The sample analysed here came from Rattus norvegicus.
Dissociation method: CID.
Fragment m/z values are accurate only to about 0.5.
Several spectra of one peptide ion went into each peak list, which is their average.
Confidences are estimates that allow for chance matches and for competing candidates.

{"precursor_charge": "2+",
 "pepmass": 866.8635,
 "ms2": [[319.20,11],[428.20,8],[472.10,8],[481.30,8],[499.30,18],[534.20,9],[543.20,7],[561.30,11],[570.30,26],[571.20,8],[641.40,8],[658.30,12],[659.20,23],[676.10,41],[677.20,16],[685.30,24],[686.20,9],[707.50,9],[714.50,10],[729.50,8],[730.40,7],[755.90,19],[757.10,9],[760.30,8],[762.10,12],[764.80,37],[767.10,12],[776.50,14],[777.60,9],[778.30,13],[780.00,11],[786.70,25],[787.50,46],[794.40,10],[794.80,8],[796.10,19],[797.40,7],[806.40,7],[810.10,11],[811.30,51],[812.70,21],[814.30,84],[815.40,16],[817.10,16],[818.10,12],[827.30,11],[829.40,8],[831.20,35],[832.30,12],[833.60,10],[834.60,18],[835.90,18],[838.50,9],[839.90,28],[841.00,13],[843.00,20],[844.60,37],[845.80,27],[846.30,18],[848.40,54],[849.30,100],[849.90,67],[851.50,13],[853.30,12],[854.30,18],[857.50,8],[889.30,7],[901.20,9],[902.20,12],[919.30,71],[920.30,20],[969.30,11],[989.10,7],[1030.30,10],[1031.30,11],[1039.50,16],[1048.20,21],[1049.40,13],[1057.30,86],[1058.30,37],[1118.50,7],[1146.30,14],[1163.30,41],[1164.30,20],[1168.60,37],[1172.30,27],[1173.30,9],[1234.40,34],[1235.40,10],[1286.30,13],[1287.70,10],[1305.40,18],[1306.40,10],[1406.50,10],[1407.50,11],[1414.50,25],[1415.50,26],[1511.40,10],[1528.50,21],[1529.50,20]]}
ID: AAPSTAADEGWDNQNW (very strong)
PTMs: none | Calculated monoisotopic mass: 1731.7125 Da | Share of listed intensity explained: 46% | Bond coverage: 11 of 15 | Taxon: Rattus norvegicus
Annotation: {"b11": 1057.30, "b9": 814.30, "y7": 919.30, "y5": 676.10, "y9": 1163.30, "b11 isotope": 1058.30, "y10": 1234.40, "b12": 1172.30, "b7": 570.30, "b14 isotope": 1415.50, "b14": 1414.50, "b8": 685.30, "y5-NH3": 659.20, "y8": 1048.20, "b15": 1528.50, "y7 isotope": 920.30, "y9 isotope": 1164.30, "b15 isotope": 1529.50, "y11": 1305.40, "b6": 499.30, "b9 isotope": 815.40, "y5 isotope": 677.20, "y9-NH3": 1146.30, "b13": 1286.30, "b10-H2O": 853.30, "y7-NH3": 902.20, "y2": 319.20, "y12 isotope": 1407.50, "y4": 561.30, "y8-NH3": 1031.30, "y12": 1406.50, "y8-H2O": 1030.30, "y11 isotope": 1306.40, "y10 isotope": 1235.40, "b12 isotope": 1173.30, "b8 isotope": 686.20, "y7-H2O": 901.20, "b5": 428.20, "b7 isotope": 571.20, "b6-H2O": 481.30, "y4-H2O": 543.20, "b9-NH3": 797.40}